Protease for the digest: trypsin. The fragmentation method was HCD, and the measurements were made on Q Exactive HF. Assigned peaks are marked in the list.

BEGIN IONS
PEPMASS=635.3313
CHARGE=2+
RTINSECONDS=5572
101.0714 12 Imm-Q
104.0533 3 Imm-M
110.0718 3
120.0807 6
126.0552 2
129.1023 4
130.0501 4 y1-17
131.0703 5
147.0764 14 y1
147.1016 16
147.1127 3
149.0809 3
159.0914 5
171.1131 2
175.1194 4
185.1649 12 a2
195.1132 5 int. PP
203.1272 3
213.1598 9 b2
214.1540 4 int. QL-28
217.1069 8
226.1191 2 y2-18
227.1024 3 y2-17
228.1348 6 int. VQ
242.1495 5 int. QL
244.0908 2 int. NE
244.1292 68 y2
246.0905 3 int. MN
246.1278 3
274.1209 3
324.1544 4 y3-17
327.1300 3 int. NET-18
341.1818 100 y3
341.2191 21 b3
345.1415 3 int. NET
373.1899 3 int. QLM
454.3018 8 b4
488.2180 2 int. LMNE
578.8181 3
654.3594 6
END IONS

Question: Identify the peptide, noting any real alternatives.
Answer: LVQLMNETPPQ
Confidence in the match: 99%